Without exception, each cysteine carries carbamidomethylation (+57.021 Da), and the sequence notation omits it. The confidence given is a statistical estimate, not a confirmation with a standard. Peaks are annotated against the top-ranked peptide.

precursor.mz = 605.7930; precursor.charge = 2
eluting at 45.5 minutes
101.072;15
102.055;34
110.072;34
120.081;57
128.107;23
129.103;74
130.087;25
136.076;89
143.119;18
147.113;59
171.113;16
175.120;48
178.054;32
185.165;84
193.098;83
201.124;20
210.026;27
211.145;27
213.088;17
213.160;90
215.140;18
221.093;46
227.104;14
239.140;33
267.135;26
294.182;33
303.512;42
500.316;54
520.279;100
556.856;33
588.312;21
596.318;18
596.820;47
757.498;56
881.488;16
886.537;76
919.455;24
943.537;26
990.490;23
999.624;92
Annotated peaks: y1 = 147.113, y2 = 294.182, y4 = 520.279, y8 = 919.455, y9 = 990.490, b2 = 221.093, y1-H2O = 129.103, y1-NH3 = 130.087, a2 = 193.098, immonium E = 102.055, immonium F = 120.081, immonium Y = 136.076
Candidate peptides:
1. GYADNGIPEFK	secure, 99%
Monoisotopic mass: 1209.5666 Da
Precursor error: +4.0 ppm
Explained intensity: 39%
Bonds covered: 5 of 10
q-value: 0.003
Protein: Aminotransferase (KB449_16280, A0ABT6TII2)
Location: 83-93
Residues the ladder does not order: G1-Y2, D4-I7, P8-E9

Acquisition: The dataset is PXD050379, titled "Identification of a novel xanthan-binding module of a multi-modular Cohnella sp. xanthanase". The sample was taken from Cohnella sp. Conditions of this sample: strain: 56 VKM B-36720; genome: JAZDQE000000000; material: culture supernatant (secretome); extract: in-gel tryptic digest. Protease: trypsin. Fragmentation: HCD; instrument: Q Exactive HF.